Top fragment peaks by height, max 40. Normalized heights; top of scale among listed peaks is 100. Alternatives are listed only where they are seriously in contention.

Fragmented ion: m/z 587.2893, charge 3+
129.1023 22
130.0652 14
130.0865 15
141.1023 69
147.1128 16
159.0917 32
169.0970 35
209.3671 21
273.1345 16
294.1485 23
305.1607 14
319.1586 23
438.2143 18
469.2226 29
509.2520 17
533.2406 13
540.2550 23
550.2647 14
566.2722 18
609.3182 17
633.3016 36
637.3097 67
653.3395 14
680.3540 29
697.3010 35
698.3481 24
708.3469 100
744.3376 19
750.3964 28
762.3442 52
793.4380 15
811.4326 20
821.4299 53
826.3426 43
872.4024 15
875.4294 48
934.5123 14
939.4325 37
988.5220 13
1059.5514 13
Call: APPGWQALLEM(+15.99)QQM(+15.99)K (99%)
Modifications: oxidation on M11 and oxidation on M14
Calculated monoisotopic mass: 1758.8433 Da
Error: +1.6 ppm
Intensity explained: 83%
Bond coverage: 10 of 14
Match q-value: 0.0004
Neutral mass: 1758.846 Da
Ions assigned: b7 at 708.3469; a2 at 141.1023; b6 at 637.3097; b8 at 821.4299; y6-CH4SO at 762.3442; y7-CH4SO at 875.4294; y6 at 826.3426; y7 at 939.4325; y5-CH4SO at 633.3016; b2 at 169.0970; y5 at 697.3010; imm(W) at 159.0917; a7 at 680.3540; int(PGWQ) at 469.2226; int(PGWQA) at 540.2550; y2 at 294.1485; y1-H2O at 129.1023; int(PPGW) at 438.2143; int(PPGWQ) at 566.2722; a6 at 609.3182; b5 at 509.2520; y1 at 147.1128; a8 at 793.4380; y1-NH3 at 130.0865; y4 at 550.2647; int(PGWQAL) at 653.3395; b9 at 934.5123; b4-H2O at 305.1607; y4-NH3 at 533.2406; y9-CH4SO at 1059.5514

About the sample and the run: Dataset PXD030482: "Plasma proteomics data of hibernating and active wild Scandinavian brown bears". Biological source: Ursus arctos arctos. Recorded for this sample: material: blood plasma (EDTA); extract: 50K MWCO filter permeate. Proteolysis: trypsin. Acquisition details: instrument Q Exactive HF, fragmentation HCD.